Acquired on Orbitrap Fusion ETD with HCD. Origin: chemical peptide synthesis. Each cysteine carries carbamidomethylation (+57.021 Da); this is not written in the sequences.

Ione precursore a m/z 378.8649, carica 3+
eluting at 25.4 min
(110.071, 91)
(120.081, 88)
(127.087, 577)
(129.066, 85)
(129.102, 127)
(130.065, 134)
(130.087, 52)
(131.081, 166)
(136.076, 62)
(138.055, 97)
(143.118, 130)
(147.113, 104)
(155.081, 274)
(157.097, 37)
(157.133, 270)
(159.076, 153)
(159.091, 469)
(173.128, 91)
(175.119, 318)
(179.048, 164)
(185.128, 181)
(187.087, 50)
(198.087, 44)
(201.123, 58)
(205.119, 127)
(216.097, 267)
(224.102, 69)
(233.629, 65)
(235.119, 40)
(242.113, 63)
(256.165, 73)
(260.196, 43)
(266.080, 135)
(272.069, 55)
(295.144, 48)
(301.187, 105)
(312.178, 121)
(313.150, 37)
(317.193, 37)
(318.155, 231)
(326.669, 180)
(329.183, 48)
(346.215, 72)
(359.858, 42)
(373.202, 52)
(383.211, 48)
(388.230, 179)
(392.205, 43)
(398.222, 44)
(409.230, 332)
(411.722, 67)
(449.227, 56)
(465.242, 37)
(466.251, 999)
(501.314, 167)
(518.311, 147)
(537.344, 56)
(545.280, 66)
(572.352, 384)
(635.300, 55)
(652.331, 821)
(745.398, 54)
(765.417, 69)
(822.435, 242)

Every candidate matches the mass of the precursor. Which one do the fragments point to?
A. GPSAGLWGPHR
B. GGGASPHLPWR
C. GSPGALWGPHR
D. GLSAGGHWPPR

A

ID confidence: confident, 99%
Annotated peaks: 110.071 (immonium H), 127.087 (a2), 129.066 (int(AG)), 131.081 (int(SA-CO)), 155.081 (b2), 159.076 (int(SA)), 159.091 (immonium W), 175.119 (y1), 198.087 (int(SAG-H2O)), 205.119 (y3++), 216.097 (int(SAG)), 224.102 (b3-H2O), 233.629 (y4++), 235.119 (int(PH)), 242.113 (b3), 312.178 (y2), 313.150 (b4), 318.155 (y5-NH3++), 326.669 (y5++), 329.183 (int(SAGL)), 359.858 (y10+++), 383.211 (y6++), 392.205 (y3-NH3), 409.230 (y3), 411.722 (y7++), 449.227 (y4-NH3), 465.242 (b6-H2O), 466.251 (y4), 635.300 (y5-NH3), 652.331 (y5), 765.417 (y6), 822.435 (y7)